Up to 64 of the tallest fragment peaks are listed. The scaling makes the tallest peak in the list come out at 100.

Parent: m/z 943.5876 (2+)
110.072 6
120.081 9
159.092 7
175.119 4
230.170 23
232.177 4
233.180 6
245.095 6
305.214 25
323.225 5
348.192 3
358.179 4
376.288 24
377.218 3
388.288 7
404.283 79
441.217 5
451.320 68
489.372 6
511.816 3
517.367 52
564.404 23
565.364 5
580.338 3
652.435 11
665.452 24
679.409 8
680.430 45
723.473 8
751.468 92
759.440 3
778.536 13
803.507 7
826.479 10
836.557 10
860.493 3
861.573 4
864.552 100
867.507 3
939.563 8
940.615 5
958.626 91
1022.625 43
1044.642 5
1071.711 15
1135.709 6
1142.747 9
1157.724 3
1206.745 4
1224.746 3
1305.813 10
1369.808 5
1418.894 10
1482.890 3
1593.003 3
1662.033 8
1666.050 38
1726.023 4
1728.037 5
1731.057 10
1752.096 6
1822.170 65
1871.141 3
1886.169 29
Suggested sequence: [TMTpro]-VIYALPM[Oxidation]LTIK[TMTpro]
Match probability: 99%
Theoretical neutral mass: 1885.1608 Da | Error: -0.1 ppm | Intensity explained: 75% | Bonds covered: 9 of 10 | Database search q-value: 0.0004 | From protein: Leucine--tRNA ligase, cytoplasmic (LARS, A0A9F2WH84) | Residues: 371-381 | Organism: Python bivittatus
Assignments:
245.095,internal PM[Oxidation]
305.214,tag ion
348.192,internal IYA
358.179,internal LPM[Oxidation]
376.288,a1
404.283,b1
451.320,y1
489.372,a2
511.816,y6^2
517.367,b2
564.404,y2
652.435,a3
665.452,y3
680.430,b3
723.473,a4
751.468,b4
778.536,y4
836.557,a5
861.573,y5-CH4SO
864.552,b5
958.626,y6-CH4SO
1022.625,y6
1044.642,b7-CH4SO
1071.711,y7-CH4SO
1135.709,y7
1142.747,y8-CH4SO
1157.724,b8-CH4SO
1206.745,y8
1305.813,y9-CH4SO
1369.808,y9
1418.894,y10-CH4SO
1482.890,y10
1886.169,precursor

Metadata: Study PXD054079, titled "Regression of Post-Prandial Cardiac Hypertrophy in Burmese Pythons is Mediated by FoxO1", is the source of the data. This one is from Python bivittatus. Sample details: material: heart ventricle tissue; mixed: pooled feeding timepoints (TMT multiplex). The digesting enzyme was trypsin. Mass spectrometer: Q Exactive HF-X. Fragments with a clear isotope pattern were recalculated as singly charged ions.